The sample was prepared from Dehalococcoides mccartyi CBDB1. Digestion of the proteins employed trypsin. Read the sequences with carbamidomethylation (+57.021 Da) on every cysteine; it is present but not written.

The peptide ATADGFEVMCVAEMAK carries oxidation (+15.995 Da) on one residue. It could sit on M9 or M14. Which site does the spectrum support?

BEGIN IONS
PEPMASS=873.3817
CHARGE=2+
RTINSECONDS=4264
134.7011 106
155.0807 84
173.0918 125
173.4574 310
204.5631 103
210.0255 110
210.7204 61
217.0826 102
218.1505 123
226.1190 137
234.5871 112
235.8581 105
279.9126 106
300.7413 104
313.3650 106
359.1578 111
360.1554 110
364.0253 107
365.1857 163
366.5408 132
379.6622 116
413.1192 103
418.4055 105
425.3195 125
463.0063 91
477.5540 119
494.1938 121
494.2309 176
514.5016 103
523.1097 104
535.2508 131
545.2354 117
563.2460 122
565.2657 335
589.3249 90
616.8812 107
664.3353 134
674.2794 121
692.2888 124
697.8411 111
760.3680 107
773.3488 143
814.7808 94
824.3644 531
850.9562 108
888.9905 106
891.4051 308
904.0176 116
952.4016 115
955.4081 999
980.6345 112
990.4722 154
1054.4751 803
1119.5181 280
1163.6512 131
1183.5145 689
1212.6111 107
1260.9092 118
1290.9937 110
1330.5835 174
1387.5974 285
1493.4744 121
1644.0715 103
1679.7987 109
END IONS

Assigned site M14: ATADGFEVMCVAEM(+15.99)AK. y4 at 494.2309, y5 at 565.2657 and y7 at 824.3644 can be matched with the modification on M14, but not with it on M9.

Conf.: 0.99
Fragment matches: b2-H2O (155.0807) | b2 (173.0918) | y2 (218.1505) | b3-H2O (226.1190) | b4 (359.1578) | y3 (365.1857) | y4 (494.2309) | a6 (535.2508) | b6-H2O (545.2354) | b6 (563.2460) | y5 (565.2657) | y6 (664.3353) | b7-H2O (674.2794) | b7 (692.2888) | y7-CH4SO (760.3680) | b8-H2O (773.3488) | y7 (824.3644) | y8-CH4SO (891.4051) | y8 (955.4081) | y9-CH4SO (990.4722) | y9 (1054.4751) | y10-CH4SO (1119.5181) | y10 (1183.5145) | y11 (1330.5835) | y12 (1387.5974)